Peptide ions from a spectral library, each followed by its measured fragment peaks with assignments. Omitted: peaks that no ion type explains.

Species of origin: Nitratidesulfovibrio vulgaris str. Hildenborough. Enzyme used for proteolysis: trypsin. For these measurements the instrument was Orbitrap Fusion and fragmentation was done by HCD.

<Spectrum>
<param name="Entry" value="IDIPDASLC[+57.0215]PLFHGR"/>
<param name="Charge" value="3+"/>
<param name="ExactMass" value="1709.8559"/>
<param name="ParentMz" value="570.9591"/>
<MZ>120.081 133.044 175.120 183.150 185.093 201.125 211.145 213.088 229.119 232.141 274.105 284.125 342.204 363.708 369.201 371.157 443.723 457.230 484.241 516.270 579.303 629.357 636.815 644.275 676.332 685.341 709.381 726.408 886.440 999.524 1086.554 1157.591 1272.619</MZ>
<h>80 108 77 63 81 212 48 256 372 116 38 228 65 92 190 131 65 65 93 247 94 88 78 75 64 292 24 1000 547 203 207 135 108</h>
<ion>"Imm-F" "Imm-C(cam)" "y1" "IP-CO internal" "PD-CO internal" "a2" "IP internal" "PD internal" "b2" "y2" "DAS internal" "PDA internal" "b3" "y6++" "y3" "PDAS internal" "y7++" "y12+++" "PDASL internal" "y4" "y10++" "y5" "y11++" "PDASLC[+57.0215] internal" "y12-H2O++" "y12++" "y6-NH3" "y6" "y7" "y8" "y9" "y10" "y11"</ion>
</Spectrum>
ID confidence: 0.99

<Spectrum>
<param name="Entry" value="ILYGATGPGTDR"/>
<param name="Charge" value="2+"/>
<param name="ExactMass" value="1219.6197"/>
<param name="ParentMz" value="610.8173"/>
<MZ>136.076 175.120 199.182 221.093 227.177 292.130 334.178 405.215 488.729 497.737 545.271 602.292 703.340 774.377 813.391 831.399 994.463 1107.547</MZ>
<h>261 117 504 95 271 39 26 31 28 28 180 368 364 126 37 675 1000 108</h>
<ion>"Imm-Y" "y1" "a2" "YG internal" "b2" "YGA internal" "LYG internal" "LYGA internal" "y10-H2O++" "y10++" "y5" "y6" "y7" "y8" "y9-H2O" "y9" "y10" "y11"</ion>
</Spectrum>
ID confidence: 0.99

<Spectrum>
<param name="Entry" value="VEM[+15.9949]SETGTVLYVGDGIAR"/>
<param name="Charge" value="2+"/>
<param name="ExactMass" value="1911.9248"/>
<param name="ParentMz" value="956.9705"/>
<MZ>376.155 416.264 588.313 687.379 850.445 963.532 1062.598 1220.672 1321.717 1537.792</MZ>
<h>307 939 881 369 873 1000 560 558 617 278</h>
<ion>"b3" "y4" "y6" "y7" "y8" "y9" "y10" "y12" "y13" "y15"</ion>
</Spectrum>
ID confidence: 0.99

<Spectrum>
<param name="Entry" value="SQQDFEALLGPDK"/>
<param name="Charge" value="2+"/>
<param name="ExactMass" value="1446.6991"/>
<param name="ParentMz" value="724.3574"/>
<MZ>101.071 120.081 147.113 198.088 199.072 216.099 344.158 355.235 359.193 416.216 511.290 529.300 607.808 642.385 671.839 713.422 842.465 989.533 1104.563 1214.607 1215.592 1232.622</MZ>
<h>133 99 92 98 118 834 119 45 305 1000 171 553 194 245 111 449 427 431 551 90 341 611</h>
<ion>"Imm-Q" "Imm-F" "y1" "b2-H2O" "b2-NH3" "b2" "b3" "ALLG internal" "y3" "y4" "y5-H2O" "y5" "y11-H2O++" "y6" "y12-H2O++" "y7" "y8" "y9" "y10" "y11-H2O" "y11-NH3" "y11"</ion>
</Spectrum>
ID confidence: 0.99

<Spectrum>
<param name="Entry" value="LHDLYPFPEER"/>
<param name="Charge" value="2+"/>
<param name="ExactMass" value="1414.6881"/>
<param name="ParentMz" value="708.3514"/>
<MZ>136.076 175.119 251.151 304.163 366.178 479.264 529.245 642.329 651.812 774.381 937.445 1050.534 1165.557</MZ>
<h>90 271 564 143 426 111 106 124 97 1000 437 425 790</h>
<ion>"Imm-Y" "y1" "b2" "y2" "b3" "b4" "HDLY internal" "b5" "y10++" "y6" "y7" "y8" "y9"</ion>
</Spectrum>
ID confidence: 0.99